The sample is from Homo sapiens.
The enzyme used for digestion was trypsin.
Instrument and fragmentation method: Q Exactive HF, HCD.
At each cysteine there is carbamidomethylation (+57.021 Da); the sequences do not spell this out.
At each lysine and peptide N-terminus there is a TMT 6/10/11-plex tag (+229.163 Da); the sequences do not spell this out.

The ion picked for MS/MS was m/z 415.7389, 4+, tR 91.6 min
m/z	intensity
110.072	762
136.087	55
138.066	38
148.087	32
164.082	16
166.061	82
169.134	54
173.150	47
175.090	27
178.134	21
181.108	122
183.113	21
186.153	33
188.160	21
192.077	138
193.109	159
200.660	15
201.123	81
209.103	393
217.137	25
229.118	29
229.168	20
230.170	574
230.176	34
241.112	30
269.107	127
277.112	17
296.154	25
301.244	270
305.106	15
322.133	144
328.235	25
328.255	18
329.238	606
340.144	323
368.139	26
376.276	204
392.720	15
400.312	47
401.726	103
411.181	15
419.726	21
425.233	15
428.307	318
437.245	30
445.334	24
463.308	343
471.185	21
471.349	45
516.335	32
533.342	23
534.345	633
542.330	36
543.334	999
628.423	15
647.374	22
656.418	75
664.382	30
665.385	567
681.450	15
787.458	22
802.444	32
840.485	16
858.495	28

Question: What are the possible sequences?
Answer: VVDLMAHMASK
Conf.: 99%

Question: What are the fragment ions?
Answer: 110.072 is immonium H, 181.108 is internal AH-CO, 201.123 is internal DL-CO, 209.103 is internal AH, 229.118 is internal DL, 230.170 is tag ion, 241.112 is internal HM-CO, 269.107 is internal HM, 301.244 is a1, 329.238 is b1, 340.144 is internal MAH, 376.276 is y1, 392.720 is y5-H2O++, 400.312 is a2, 401.726 is y5++, 411.181 is internal AHMA, 428.307 is b2, 437.245 is y6++, 463.308 is y2, 471.185 is internal MAHM, 516.335 is y3-H2O, 534.345 is y3, 543.334 is b3, 628.423 is a4, 647.374 is y4-H2O, 656.418 is b4, 665.385 is y4, 787.458 is b5, 802.444 is y5, 840.485 is b6-H2O, 858.495 is b6

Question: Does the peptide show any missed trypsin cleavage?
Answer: The peptide contains none.

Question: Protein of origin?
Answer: Glyceraldehyde-3-phosphate dehydrogenase (GAPDH, P04406), residues 324 to 334.